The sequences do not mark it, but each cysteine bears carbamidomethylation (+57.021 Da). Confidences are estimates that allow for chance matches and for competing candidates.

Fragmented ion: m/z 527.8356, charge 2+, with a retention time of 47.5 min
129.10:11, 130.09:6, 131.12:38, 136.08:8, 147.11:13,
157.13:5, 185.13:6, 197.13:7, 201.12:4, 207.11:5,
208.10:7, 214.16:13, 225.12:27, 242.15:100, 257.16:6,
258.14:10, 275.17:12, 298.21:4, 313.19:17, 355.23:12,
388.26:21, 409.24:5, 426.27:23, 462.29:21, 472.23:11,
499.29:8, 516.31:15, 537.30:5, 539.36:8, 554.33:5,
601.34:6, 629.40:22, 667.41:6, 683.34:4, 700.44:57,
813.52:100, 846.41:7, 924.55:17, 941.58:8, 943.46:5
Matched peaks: y1 +K 147.11; y2 +Q 275.17; y3 +L 388.26; y4 +Q 516.31; y5 +L 629.40; y6 +A 700.44; y7 +I 813.52; y8 +Q 941.58; b2 +IQ 242.15; b3 +I 355.23; b4 +A 426.27; b5 +L 539.36; b6 +Q 667.41; y1-H2O 129.10; y1-NH3 130.09; y2-H2O 257.16; y2-NH3 258.14; y4-NH3 499.29; y8-NH3 924.55; b2-NH3 225.12; b4-NH3 409.24; a2 214.16; internal IA-CO 157.13; internal IA 185.13; internal IAL 298.21; internal QIA 313.19
Plausible peptides:
1. IQIALQLQK, 0.99
Modified residues: none
Formula: C48H87N13O13
Monoisotopic mass: 1053.6546 Da
Precursor error: +1.9 ppm
Explained intensity: 80%
Bond coverage: 8 of 8
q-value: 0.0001
Measured neutral mass: 1053.657 Da

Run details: Organisms in this study: Sulfurospirillum multivorans and Sulfurospirillum cavolei NBRC 109482. The sample: material: cells; extract: crude extract, short SDS gel cleanup. Cleaved with trypsin. Fragment spectra were generated by HCD and measured on Orbitrap Fusion.